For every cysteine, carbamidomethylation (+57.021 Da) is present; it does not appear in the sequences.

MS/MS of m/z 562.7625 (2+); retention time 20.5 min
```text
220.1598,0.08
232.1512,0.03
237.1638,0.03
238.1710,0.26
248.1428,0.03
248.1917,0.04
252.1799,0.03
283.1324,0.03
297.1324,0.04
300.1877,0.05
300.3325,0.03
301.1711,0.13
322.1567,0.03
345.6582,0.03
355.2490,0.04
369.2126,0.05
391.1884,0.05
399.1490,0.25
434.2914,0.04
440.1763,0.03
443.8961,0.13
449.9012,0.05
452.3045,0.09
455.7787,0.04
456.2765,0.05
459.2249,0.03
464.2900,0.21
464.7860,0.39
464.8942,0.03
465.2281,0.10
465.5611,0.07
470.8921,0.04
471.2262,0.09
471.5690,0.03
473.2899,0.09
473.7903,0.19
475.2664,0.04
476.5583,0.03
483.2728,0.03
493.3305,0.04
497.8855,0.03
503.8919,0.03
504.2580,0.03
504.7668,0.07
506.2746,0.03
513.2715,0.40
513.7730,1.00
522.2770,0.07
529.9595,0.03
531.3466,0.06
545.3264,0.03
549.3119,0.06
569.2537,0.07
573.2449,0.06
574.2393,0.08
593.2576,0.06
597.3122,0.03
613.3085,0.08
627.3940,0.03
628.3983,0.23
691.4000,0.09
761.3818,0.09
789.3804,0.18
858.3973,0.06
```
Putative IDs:
1. S[Phospho]R[Label:13C(6)]S[Phospho]PPPVSK[Label:2H(4)]	99%
PTMs: phosphorylation on S1, a heavy SILAC label on R2, phosphorylation on S3 and a SILAC label on K9
Precursor mass error: +2.8 ppm
Explained intensity: 38%
Bonds covered: 4 of 8
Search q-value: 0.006
Protein match: Serine/arginine-rich splicing factor 2 (SRSF2, Q01130)
Residues: 189-197
Peak assignments: 238.1710 = y2, 434.2914 = y4, 531.3466 = y5, 628.3983 = y6, 220.1598 = y2-H2O, 232.1512 = b2-H3PO4, 399.1490 = b3-H3PO4, 593.2576 = b5-H3PO4, 297.1324 = b5-H3PO4^2, 345.6582 = b6-H3PO4^2, 789.3804 = b7-H3PO4, 513.7730 = parent-H3PO4^2

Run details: Sample from Homo sapiens. Sample details: strain: Jurkat (CD22BBz CAR clone) co-incubated with NALM6; material: cells; time: 15 min co-incubation; extract: phosphopeptides (TiO2 and Fe-NTA enrichment); fraction: high pH fraction 11. Protease used: trypsin. Acquisition details: instrument Q Exactive HF-X, fragmentation HCD.